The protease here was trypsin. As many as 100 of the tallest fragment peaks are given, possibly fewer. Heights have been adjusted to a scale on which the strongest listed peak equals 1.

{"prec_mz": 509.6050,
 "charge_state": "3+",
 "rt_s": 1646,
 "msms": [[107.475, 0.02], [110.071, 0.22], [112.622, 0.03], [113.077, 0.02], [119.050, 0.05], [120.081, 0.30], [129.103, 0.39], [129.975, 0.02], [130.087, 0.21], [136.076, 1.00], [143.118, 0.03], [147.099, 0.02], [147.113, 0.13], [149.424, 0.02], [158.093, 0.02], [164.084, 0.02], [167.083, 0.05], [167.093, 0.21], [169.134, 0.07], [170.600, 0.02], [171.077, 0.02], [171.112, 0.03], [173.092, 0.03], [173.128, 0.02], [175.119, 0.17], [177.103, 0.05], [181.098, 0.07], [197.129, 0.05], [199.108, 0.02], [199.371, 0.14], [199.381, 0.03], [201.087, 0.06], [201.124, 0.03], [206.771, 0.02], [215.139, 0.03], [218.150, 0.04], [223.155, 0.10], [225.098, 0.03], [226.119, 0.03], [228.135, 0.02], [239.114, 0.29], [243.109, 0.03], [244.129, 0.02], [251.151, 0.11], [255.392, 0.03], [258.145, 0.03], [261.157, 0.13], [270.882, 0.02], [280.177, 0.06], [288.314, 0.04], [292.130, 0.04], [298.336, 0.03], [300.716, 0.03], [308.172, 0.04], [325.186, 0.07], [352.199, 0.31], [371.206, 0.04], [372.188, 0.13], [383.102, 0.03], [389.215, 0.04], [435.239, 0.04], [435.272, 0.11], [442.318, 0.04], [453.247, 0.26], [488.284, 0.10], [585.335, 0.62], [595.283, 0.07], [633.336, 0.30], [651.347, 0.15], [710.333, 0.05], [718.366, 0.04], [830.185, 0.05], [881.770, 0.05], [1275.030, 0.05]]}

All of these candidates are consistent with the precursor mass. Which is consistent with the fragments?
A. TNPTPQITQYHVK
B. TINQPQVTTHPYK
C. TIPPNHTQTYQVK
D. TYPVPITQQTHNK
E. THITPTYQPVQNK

Pick E, THITPTYQPVQNK. b and y ion matches: 1 for A, 2 for B, 2 for C, 2 for D and 9 for E.

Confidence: 99%
Annotated peaks: immonium H = 110.071; y(1)-H2O = 129.103; y(1)-NH3 = 130.087; immonium Y = 136.076; y(1) = 147.113; internal PV-CO = 169.134; internal TP-CO = 171.112; internal TP-H2O = 181.098; internal PV = 197.129; internal TP = 199.108; internal IT = 215.139; internal HI-CO = 223.155; internal QP = 226.119; internal VQ = 228.135; b(2) = 239.114; internal QN = 243.109; y(2)-NH3 = 244.129; internal HI = 251.151; y(2) = 261.157; internal YQ = 292.130; internal QPV = 325.186; b(3) = 352.199; y(3)-H2O = 371.206; y(3)-NH3 = 372.188; y(3) = 389.215; b(4)-H2O = 435.239; b(4) = 453.247; y(4) = 488.284; y(5) = 585.335; b(6)-H2O = 633.336; b(6) = 651.347